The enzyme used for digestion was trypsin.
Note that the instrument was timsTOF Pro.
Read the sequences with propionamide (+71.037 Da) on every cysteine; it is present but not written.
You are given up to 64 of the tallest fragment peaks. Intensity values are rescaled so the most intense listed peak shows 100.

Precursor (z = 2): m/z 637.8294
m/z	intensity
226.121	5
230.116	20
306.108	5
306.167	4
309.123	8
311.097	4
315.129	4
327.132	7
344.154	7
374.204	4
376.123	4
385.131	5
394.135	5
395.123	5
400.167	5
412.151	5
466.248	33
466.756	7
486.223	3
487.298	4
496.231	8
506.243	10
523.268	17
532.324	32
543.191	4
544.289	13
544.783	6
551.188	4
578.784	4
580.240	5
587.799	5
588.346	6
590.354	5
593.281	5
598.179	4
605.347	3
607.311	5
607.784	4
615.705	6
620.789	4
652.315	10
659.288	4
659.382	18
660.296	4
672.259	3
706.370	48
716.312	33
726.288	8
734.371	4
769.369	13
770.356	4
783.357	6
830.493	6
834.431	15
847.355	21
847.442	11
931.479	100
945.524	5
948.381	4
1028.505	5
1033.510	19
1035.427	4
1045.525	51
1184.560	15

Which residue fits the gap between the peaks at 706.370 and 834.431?
Difference 128.061, in line with glutamine (Q) (residue mass 128.059).

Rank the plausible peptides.
TQNPQCPIFR
Assignment confidence: very likely, 90%

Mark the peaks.
226.121  PQ internal
230.116  b2
327.132  b3-NH3
344.154  b3
400.167  PQC internal
466.248  y7++
523.268  y8++
532.324  y4
578.784  y9-NH3++
706.370  y5
726.288  b6-NH3
834.431  y6
931.479  y7
1028.505  y8-NH3
1045.525  y8

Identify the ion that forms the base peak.
The peak at m/z 931.479 belongs to y7, i.e. the last 7 residues (PQCPIFR), charge 1+.

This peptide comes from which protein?
P2X purinoceptor 7 (P2RX7, Q99572), residues 221 to 230.